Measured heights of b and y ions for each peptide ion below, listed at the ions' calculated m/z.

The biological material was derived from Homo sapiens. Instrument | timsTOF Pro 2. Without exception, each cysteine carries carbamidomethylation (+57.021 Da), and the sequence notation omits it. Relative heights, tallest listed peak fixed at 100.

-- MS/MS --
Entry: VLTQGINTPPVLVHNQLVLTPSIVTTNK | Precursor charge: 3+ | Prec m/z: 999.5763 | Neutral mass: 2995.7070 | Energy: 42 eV
mz|INTENSITY|Ion
442.266|57|b4
463.251|35|y4
499.287|81|b5
612.372|41|b6
643.390|40|y12++
726.414|33|b7
792.449|19|b15++
827.462|68|b8
859.488|57|y8
924.515|54|b9
960.536|26|y9
962.554|100|b18++
988.581|94|y18++
1073.620|44|y10
1085.633|85|y20++
1136.157|64|y21++
1172.688|45|y11
1193.179|63|y22++
1249.721|60|y23++
1278.231|48|y24++
1285.773|39|y12
1527.874|71|y14

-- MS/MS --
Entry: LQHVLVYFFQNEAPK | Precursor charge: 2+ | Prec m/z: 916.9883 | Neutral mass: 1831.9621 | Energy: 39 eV
mz|INTENSITY|Ion
242.150|73|b2
315.203|61|y3
379.209|100|b3
478.277|59|b4
591.361|82|b5
690.430|94|b6
853.493|91|b7
1143.547|54|y9
1242.615|46|y10
1275.688|30|b10
1355.699|40|y11

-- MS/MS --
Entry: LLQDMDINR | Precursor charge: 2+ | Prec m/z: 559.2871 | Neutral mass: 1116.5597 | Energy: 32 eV
mz|INTENSITY|Ion
355.234|50|b3
470.261|40|b4
517.273|45|y4
648.313|61|y5
716.328|27|b6
763.340|100|y6
891.399|19|y7
1004.483|26|y8

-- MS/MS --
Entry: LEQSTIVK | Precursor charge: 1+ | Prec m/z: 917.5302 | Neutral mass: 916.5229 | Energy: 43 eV
mz|INTENSITY|Ion
359.265|53|y3
371.193|100|b3
460.313|18|y4
547.345|61|y5
559.272|81|b5
672.356|50|b6
675.404|49|y6
771.425|13|b7
804.446|54|y7

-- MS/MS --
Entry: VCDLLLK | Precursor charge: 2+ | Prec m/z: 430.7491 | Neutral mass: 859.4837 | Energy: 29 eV
mz|INTENSITY|Ion
260.197|13|y2
373.281|59|y3
375.133|86|b3
488.217|41|b4
601.392|53|y5
761.423|100|y6

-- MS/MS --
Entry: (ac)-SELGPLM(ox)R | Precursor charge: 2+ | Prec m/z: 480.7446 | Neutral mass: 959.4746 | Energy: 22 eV
mz|INTENSITY|Ion
259.092|14|b2
372.177|12|b3
589.313|85|y5
639.335|6|b6
702.397|100|y6
831.439|17|y7

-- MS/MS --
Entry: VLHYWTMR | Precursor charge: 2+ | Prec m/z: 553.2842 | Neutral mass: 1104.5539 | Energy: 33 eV
mz|INTENSITY|Ion
350.219|57|b3
407.207|49|y3
593.286|65|y4
699.361|48|b5
756.350|100|y5
893.409|82|y6

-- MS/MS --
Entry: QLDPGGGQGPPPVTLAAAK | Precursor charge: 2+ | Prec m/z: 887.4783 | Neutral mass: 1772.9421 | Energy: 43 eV
mz|INTENSITY|Ion
357.177|47|b3
568.273|54|b6
574.356|49|y6
753.353|45|b8
770.477|29|y8
810.374|32|b9
867.530|41|y9
907.427|46|b10
964.583|100|y10
1021.604|51|y11
1149.663|32|y12
1206.684|39|y13
1263.706|11|y14

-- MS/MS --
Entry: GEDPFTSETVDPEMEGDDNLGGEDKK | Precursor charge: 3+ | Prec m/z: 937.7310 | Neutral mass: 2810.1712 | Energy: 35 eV
mz|INTENSITY|Ion
187.071|4|b2
399.151|40|b4
430.727|70|y8++
488.241|70|y9++
546.219|100|b5
574.265|50|y11++
633.320|48|y6
647.267|66|b6
734.299|65|b7
817.354|82|y15++
863.342|31|b8
874.868|49|y16++
964.389|45|b9
974.926|55|y18++
975.474|22|y9
1039.447|79|y19++
1063.458|29|b10
1082.963|33|y20++
1133.487|70|y21++
1147.523|31|y11
1178.485|11|b11
1207.021|44|y22++
1255.547|40|y23++

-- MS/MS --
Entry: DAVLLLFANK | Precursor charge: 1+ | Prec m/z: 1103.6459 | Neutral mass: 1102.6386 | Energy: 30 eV
mz|INTENSITY|Ion
261.156|70|y2
479.261|64|y4
512.308|71|b5
625.392|100|b6
843.497|34|b8

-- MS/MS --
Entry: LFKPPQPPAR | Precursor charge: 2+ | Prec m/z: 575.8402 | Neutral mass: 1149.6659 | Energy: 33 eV
mz|INTENSITY|Ion
440.262|86|y4
486.307|23|b4
568.320|25|y5
665.373|64|y6
762.426|100|y7
890.521|52|y8
1037.589|28|y9

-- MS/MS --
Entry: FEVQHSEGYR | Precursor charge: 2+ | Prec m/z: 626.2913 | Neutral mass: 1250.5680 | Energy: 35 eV
mz|INTENSITY|Ion
277.118|30|b2
376.187|33|b3
395.204|24|y3
504.245|17|b4
524.246|33|y4
611.278|45|y5
748.337|100|y6
876.396|25|y7
975.464|31|y8
1077.464|24|b9
1104.507|13|y9